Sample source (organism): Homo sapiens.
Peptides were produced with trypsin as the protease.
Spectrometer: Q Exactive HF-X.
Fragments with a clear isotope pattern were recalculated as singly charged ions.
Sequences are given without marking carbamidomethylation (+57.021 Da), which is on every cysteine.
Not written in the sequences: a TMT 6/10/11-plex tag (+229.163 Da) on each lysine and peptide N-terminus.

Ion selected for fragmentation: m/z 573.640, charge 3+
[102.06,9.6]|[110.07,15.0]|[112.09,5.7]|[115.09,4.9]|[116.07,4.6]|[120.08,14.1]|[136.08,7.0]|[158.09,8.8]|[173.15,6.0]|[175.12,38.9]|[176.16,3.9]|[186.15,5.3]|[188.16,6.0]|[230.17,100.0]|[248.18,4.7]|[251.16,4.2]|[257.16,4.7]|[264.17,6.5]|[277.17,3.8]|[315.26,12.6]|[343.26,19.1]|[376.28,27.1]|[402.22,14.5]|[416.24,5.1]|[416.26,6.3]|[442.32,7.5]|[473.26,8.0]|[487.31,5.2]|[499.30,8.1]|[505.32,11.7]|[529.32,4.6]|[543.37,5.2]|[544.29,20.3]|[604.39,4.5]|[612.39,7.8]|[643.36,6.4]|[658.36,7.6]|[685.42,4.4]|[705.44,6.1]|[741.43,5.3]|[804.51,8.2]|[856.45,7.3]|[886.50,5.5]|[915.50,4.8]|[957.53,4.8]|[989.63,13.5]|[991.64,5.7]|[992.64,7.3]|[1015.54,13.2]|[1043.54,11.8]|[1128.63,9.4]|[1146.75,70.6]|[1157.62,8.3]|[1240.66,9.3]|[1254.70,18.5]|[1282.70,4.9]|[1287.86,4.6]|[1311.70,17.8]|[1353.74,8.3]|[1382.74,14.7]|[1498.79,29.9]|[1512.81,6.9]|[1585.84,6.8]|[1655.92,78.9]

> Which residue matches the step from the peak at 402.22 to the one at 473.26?
The spacing of 71.04 matches alanine (A), whose residue mass is 71.04.

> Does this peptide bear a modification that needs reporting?
Yes, the peptide bears oxidation on M10.

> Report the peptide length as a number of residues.
A total of 14 residues.

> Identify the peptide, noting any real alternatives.
GDAAVRDELM[Oxidation]AAVR (firm, 99%)

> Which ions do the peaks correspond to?
102.06	immonium E
112.09	immonium R-NH3
158.09	y1-NH3
175.12	y1
230.17	tag ion
257.16	y2-NH3
402.22	b2
416.26	y4
473.26	b3
499.30	y5-CH4SO
544.29	b4
612.39	y6-CH4SO
643.36	b5
741.43	y7-CH4SO
856.45	y8-CH4SO
1015.54	a8
1043.54	b8
1157.62	y10-H2O